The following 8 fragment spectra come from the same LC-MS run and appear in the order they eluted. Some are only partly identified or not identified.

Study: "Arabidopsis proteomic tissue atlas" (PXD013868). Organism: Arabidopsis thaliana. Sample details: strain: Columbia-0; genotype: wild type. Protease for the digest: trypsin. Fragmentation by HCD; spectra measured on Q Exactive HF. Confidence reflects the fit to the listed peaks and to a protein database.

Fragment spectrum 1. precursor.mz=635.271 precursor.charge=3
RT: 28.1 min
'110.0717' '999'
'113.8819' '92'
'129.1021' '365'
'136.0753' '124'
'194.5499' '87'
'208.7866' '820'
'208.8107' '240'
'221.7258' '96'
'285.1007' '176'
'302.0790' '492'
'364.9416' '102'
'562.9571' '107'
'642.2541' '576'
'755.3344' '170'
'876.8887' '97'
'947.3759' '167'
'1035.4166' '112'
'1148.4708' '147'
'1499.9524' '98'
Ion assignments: 947.3759: y8, 1148.4708: y10, 285.1007: b2, 642.2541: b5, 755.3344: b6, 129.1021: y1-H2O, 110.0717: immonium H
Candidate sequences:
1. HM(+15.99)VEEINSSDMHSNEK with an M+1 precursor (prob. 0.90)
Modified residues: oxidation on M2; Explained intensity: 51%; Backbone bonds with an ion: 4 of 15; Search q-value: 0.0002

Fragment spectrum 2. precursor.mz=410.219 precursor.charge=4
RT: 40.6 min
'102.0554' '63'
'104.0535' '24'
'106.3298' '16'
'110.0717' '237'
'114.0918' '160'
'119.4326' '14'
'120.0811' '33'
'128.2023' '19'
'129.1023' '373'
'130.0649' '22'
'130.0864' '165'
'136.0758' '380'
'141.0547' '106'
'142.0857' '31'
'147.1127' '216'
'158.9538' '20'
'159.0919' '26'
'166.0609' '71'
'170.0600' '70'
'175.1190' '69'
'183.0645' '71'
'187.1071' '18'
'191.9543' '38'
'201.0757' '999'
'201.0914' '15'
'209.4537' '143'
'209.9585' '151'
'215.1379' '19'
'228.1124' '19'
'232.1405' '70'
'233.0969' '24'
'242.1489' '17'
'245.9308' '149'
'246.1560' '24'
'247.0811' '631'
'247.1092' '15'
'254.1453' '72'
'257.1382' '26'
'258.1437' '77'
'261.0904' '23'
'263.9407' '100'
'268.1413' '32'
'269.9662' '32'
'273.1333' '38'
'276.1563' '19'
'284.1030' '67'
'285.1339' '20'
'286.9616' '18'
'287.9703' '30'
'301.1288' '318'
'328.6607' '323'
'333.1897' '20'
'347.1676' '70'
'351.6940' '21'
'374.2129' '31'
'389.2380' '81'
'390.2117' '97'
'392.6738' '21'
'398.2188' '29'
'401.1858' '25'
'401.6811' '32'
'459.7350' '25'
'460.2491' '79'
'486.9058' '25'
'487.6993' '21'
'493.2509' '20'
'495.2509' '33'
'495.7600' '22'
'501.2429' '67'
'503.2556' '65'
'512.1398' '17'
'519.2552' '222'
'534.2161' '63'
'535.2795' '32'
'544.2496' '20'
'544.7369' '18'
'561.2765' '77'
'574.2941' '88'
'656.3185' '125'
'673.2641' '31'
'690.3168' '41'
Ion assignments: 175.1190: y1, 246.1560: y2, 374.2129: y3, 503.2556: y4, 574.2941: y5, 351.6940: y6 2+, 459.7350: y8 2+, 495.2509: y9 2+, 285.1339: b2, 398.2188: b3, 535.2795: b4, 268.1413: b4 2+, 257.1382: a2, 102.0554: immonium E, 110.0717: immonium H, 120.0811: immonium F
Candidate sequences:
1. HFLHLATDKAEQAR with an M+1 precursor (prob. 0.90)
Modified residues: none; Explained intensity: 11%; Backbone bonds with an ion: 11 of 13; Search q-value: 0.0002

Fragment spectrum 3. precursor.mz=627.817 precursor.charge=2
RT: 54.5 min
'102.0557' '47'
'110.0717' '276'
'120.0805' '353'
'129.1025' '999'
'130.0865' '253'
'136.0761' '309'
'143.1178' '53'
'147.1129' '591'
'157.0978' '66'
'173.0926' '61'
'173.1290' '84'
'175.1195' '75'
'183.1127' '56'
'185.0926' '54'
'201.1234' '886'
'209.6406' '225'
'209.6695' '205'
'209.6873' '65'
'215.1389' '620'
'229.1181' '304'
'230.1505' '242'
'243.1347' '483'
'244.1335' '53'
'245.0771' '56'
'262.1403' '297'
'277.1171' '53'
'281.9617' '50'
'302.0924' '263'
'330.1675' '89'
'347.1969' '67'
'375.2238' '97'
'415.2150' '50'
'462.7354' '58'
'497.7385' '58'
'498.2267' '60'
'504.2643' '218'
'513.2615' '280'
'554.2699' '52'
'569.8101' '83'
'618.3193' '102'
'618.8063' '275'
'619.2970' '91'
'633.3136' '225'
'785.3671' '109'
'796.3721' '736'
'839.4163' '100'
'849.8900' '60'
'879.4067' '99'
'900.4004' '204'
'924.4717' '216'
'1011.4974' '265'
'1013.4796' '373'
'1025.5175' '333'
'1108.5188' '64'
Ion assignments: 147.1129: y1, 262.1403: y2, 375.2238: y3, 504.2643: y4, 633.3136: y5, 796.3721: y6, 924.4717: y7, 462.7354: y7 2+, 1025.5175: y8, 513.2615: y8 2+, 569.8101: y9 2+, 229.1181: b2, 330.1675: b3, 879.4067: b7, 554.2699: b9 2+, 129.1025: y1-H2O, 130.0865: y1-NH3, 244.1335: y2-H2O, 201.1234: a2, 618.3193: parent-H2O 2+, 618.8063: parent-NH3 2+, 215.1389: int LT, 230.1505: int TK, 243.1347: int EL, 102.0557: immonium E, 136.0761: immonium Y
Candidate sequences:
1. DLTKYEELDK with an M+1 precursor (prob. 0.99)
Modified residues: none; Explained intensity: 69%; Backbone bonds with an ion: 9 of 9; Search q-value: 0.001

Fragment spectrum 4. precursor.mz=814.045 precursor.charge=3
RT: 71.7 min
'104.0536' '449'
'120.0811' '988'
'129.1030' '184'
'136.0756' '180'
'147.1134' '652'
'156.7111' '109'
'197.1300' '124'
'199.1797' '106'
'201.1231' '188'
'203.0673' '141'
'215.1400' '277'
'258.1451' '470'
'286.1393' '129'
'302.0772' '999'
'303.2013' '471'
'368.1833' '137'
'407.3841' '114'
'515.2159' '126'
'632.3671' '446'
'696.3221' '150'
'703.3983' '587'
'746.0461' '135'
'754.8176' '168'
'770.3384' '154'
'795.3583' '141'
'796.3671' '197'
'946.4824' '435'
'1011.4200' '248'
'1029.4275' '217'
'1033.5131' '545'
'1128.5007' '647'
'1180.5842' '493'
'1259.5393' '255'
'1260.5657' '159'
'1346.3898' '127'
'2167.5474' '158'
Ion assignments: 147.1134: y1, 303.2013: y3, 632.3671: y6, 703.3983: y7, 946.4824: y9, 1033.5131: y10, 1180.5842: y11, 1029.4275: b9, 515.2159: b9 2+, 1128.5007: b10, 1259.5393: b11, 129.1030: y1-H2O, 795.3583: b7-H2O, 1011.4200: b9-H2O, 215.1400: a2, 201.1231: int TV, 203.0673: int SD, 258.1451: int TVG, 104.0536: immonium M, 120.0811: immonium F, 796.3671: b7-H2O isotope
Candidate sequences:
1. EIC(+57.02)SSHVSEVMFSDQAETVGVK with an M+1 precursor (prob. 0.90)
Modified residues: carbamidomethylation on C3; Explained intensity: 73%; Backbone bonds with an ion: 9 of 21; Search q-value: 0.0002

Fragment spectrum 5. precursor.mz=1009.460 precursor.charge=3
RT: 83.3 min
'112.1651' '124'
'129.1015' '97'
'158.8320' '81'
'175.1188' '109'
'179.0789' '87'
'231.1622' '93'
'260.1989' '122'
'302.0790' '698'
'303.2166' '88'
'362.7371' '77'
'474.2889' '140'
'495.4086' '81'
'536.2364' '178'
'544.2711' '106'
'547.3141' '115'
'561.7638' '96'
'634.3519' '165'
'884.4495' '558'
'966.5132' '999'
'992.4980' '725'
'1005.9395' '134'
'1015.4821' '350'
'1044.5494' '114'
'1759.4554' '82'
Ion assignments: 175.1188: y1, 547.3141: y5, 634.3519: y6, 884.4495: y8, 1015.4821: y9, 561.7638: b10 2+, 1005.9395: b18 2+
Candidate sequences:
1. DLHTPSQSQQLGSDSENWMSYSSSVVR with an M+1 precursor (prob. 0.60)

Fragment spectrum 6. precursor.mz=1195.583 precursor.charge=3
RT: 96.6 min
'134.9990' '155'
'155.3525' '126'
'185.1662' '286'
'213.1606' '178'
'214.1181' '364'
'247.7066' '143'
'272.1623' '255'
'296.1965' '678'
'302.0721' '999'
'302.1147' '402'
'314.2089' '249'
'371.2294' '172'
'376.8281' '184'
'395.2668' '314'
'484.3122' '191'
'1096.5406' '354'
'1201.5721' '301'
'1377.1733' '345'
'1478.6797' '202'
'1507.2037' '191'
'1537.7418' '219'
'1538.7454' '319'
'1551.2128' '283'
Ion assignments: 1478.6797: y26 2+, 1507.2037: y27 2+, 213.1606: b2, 314.2089: b3, 484.3122: b5, 1096.5406: b11, 296.1965: b3-H2O, 395.2668: b4-H2O, 185.1662: a2, 272.1623: int TVA
Candidate sequences:
1. VITVASGGM(+15.99)YTSPLTTDLQFSGEKFDGVEQYAR with an M+1 precursor (prob. 0.50)

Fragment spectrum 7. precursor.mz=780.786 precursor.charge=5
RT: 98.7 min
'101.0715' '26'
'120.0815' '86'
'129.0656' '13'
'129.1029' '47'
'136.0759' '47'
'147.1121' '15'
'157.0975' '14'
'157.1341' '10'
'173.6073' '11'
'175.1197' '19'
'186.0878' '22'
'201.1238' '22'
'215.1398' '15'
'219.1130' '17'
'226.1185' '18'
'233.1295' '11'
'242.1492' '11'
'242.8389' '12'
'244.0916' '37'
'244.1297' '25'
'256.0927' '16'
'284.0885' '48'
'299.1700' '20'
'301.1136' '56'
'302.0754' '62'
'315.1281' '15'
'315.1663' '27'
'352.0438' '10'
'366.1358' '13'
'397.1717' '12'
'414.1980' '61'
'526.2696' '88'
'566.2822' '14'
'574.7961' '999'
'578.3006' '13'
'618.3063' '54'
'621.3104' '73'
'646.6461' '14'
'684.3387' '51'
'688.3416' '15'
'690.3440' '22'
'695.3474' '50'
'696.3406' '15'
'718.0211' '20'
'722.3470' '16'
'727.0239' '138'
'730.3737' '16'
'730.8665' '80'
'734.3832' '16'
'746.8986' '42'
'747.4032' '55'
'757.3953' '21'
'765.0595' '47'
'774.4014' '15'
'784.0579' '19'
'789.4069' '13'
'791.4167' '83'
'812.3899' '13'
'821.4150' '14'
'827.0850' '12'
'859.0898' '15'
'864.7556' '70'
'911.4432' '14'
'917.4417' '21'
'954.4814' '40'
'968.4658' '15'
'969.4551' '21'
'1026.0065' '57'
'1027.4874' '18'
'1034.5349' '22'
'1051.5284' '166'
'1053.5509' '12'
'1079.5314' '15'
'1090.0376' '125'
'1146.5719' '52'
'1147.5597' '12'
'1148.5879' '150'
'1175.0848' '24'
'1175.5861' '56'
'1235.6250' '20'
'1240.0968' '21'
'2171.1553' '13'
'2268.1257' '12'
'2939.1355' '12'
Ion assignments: 175.1197: y1, 621.3104: y5, 734.3832: y6, 791.4167: y7, 954.4814: y8, 1051.5284: y9, 526.2696: y9 2+, 1148.5879: y10, 574.7961: y10 2+, 1235.6250: y11, 618.3063: y11 2+, 244.1297: b2, 315.1663: b3, 578.3006: b10 2+, 969.4551: b17 2+, 646.6461: b17 3+, 1026.0065: b18 2+, 684.3387: b18 3+, 1090.0376: b19 2+, 727.0239: b19 3+, 1146.5719: b20 2+, 1175.0848: b21 2+, 864.7556: b23 3+, 917.4417: b25 3+, 774.4014: y7-NH3, 566.2822: y10-NH3 2+, 226.1185: b2-H2O, 186.0878: int GQ, 201.1238: int TV, 242.1492: int QI, 244.0916: int QD, 299.1700: int QLG, 301.1136: int GQD, 315.1281: int QDA, 414.1980: int LGQD, 101.0715: immonium Q, 120.0815: immonium F, 136.0759: immonium Y, 1175.5861: b21 2+ isotope
Candidate sequences:
1. DKAYAQIHLDDMTVHQALQLGQDASPPYGIFNGQR with an M+2 precursor (prob. 0.95)
Modified residues: none; Explained intensity: 74%; Backbone bonds with an ion: 17 of 34; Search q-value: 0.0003

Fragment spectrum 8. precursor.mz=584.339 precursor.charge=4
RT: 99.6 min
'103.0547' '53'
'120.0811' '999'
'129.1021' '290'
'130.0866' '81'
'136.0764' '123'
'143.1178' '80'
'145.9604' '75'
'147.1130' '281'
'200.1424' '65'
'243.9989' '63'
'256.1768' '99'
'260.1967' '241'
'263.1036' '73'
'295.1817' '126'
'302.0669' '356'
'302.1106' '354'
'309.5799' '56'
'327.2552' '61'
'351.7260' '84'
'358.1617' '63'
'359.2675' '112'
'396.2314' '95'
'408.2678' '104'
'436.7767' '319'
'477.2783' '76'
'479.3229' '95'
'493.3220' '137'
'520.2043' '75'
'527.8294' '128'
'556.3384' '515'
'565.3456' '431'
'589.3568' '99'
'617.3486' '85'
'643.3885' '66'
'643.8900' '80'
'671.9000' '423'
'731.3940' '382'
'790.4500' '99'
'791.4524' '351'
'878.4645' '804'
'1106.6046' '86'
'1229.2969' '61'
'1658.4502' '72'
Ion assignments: 147.1130: y1, 260.1967: y2, 359.2675: y3, 617.3486: y5, 731.3940: y6, 878.4645: y7, 256.1768: b2, 589.3568: b5, 295.1817: b5 2+, 351.7260: b6 2+, 408.2678: b7 2+, 436.7767: b8 2+, 493.3220: b9 2+, 565.3456: b11 2+, 643.3885: b13 2+, 671.9000: b14 2+, 129.1021: y1-H2O, 130.0866: y1-NH3, 120.0811: b2-NH3 2+, 527.8294: b10-H2O 2+, 556.3384: b11-H2O 2+, 358.1617: int EEV, 520.2043: int FNEE, 643.8900: b13 2+ isotope
Candidate sequences:
1. VRPHVLLGLSGVGGIFNEEVLK with an M+1 precursor (prob. 0.99)
Modified residues: none; Explained intensity: 72%; Backbone bonds with an ion: 15 of 21; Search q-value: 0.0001